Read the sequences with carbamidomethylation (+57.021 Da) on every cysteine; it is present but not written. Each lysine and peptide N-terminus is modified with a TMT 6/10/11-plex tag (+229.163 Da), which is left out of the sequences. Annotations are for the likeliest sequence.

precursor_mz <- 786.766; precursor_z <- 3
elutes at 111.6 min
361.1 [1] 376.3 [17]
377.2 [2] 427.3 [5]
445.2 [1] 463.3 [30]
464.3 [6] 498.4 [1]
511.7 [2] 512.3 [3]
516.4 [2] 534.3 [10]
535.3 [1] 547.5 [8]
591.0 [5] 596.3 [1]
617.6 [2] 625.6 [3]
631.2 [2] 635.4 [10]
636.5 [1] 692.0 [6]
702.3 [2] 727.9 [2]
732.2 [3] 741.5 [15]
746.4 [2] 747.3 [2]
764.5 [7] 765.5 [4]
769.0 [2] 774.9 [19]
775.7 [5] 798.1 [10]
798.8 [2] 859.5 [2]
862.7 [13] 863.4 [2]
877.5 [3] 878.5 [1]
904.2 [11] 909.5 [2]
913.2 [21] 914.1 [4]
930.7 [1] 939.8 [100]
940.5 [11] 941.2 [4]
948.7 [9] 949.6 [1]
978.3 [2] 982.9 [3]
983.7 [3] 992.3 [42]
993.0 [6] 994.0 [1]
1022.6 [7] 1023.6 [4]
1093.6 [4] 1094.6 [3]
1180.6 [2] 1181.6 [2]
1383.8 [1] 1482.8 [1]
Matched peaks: 376.3 is y1; 463.3 is y2; 534.3 is y3; 635.4 is y4; 764.5 is y5; 877.5 is y6; 939.8 is y16++; 909.5 is b7; 1022.6 is b8; 1093.6 is b9; 547.5 is b9++; 1180.6 is b10; 591.0 is b10++; 692.0 is b12++; 741.5 is b13++; 798.1 is b14++; 862.7 is b15++; 913.2 is b16++; 948.7 is b17++; 992.3 is b18++; 746.4 is y5-H2O; 747.3 is y5-NH3; 625.6 is b11-H2O++; 904.2 is b16-H2O++; 982.9 is b18-H2O++; 377.2 is y1 isotope; 464.3 is y2 isotope; 535.3 is y3 isotope; 636.5 is y4 isotope; 765.5 is y5 isotope; 878.5 is y6 isotope; 1023.6 is b8 isotope; 1094.6 is b9 isotope; 1181.6 is b10 isotope
Potential peptides:
1. GPPIEDAIASSDVLETASK: 99%
Mods: only the fixed ones
Theoretical neutral mass: 2357.2732 Da
Matched intensity: 80%
Cleavages seen: 12 of 18
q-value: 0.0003
Protein: HBS1-like protein (HBS1L, Q9Y450)
Position in protein: 196-214
Observed mass: 2357.276 Da

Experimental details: The sample is from Homo sapiens. Experimental condition: fraction: 18. enzyme=trypsin. Recorded with CID fragmentation (instrument: Orbitrap Fusion Lumos). Fragment m/z values are accurate only to about 0.5.